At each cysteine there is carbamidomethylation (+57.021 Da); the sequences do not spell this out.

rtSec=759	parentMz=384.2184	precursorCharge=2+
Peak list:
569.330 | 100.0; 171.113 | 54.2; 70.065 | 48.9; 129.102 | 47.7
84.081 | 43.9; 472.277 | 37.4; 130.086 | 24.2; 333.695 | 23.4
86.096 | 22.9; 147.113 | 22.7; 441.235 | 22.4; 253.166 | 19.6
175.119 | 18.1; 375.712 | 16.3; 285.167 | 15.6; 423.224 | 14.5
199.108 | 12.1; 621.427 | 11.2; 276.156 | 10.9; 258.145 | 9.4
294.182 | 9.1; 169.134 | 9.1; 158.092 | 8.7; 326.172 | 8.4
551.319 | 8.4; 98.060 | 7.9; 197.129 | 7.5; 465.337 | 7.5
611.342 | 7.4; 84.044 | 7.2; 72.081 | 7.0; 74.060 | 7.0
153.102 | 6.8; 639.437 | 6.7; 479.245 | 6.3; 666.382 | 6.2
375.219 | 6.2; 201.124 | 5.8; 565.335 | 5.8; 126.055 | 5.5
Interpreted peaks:
70.065  imm(P)
72.081  imm(V)
74.060  a1
84.044  imm(E-H2O)
84.081  imm(K-NH3)
129.102  y1-H2O
130.086  y1-NH3
147.113  y1
169.134  int(PV-CO)
171.113  a2
197.129  int(PV)
199.108  b2
258.145  y2-H2O
276.156  y2
285.167  y5 2+
294.182  int(PPV)
326.172  int(PVE)
333.695  y6 2+
423.224  int(PPVE)
472.277  y4
551.319  y5-H2O
569.330  y5
666.382  y6
Candidate peptides:
  TPPPVEK, 99%
Calculated mass: 766.4225 Da; Error: -0.3 ppm; Intensity explained: 74%; Protein's organism: Pisum sativum; Measured neutral mass: 766.422 Da; Order not fixed by the main ion series: P4-V5

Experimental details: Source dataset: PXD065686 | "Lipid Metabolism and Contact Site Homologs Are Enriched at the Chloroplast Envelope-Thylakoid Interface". The sample comes from Lathyrus oleraceus. Experimental condition: material: chloroplast membrane fraction; extract: sucrose gradient membrane fraction, in-gel tryptic digest. The digestion used trypsin. Source instrument: Orbitrap Eclipse.